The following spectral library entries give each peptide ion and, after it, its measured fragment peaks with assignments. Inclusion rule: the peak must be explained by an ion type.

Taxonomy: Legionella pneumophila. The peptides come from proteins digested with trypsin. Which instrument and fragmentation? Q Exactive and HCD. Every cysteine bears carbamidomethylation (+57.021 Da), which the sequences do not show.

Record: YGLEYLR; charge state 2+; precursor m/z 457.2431
-----
(102.055, 20) (Imm-E);
(136.076, 1000) (Imm-Y);
(143.118, 47) (internal-GL-CO);
(158.093, 21) (y1-NH3);
(171.113, 35) (internal-GL);
(175.119, 187) (y1);
(193.097, 83) (a2);
(215.139, 122) (internal-LE-CO);
(221.092, 157) (b2);
(225.123, 17) (internal-LE-H2O);
(243.134, 42) (internal-LE);
(271.176, 27) (y2-NH3);
(288.203, 51) (y2);
(293.113, 12) (internal-EY);
(300.155, 19) (internal-GLE);
(334.176, 17) (b3);
(434.240, 19) (y3-NH3);
(451.266, 210) (y3);
(463.219, 13) (b4);
(562.298, 38) (y4-H2O);
(580.309, 294) (y4);
(693.393, 192) (y5);
(732.406, 16) (y6-H2O);
(750.415, 620) (y6)
-----
Match probability: 99%

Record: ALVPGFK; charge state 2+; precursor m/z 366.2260
-----
(120.081, 171) (Imm-F);
(129.102, 92) (y1-H2O);
(130.086, 33) (y1-NH3);
(147.113, 90) (y1);
(155.082, 153) (internal-PG);
(157.134, 845) (a2);
(169.134, 27) (internal-VP-CO);
(185.129, 731) (b2);
(197.128, 26) (internal-VP);
(224.631, 36) (y4++);
(276.171, 26) (y2-H2O);
(284.197, 40) (b3);
(294.181, 130) (y2);
(302.150, 152) (internal-PGF);
(351.203, 143) (y3);
(401.218, 41) (internal-VPGF);
(430.245, 60) (y4-H2O);
(448.256, 1000) (y4);
(547.324, 493) (y5)
-----
Match probability: 99%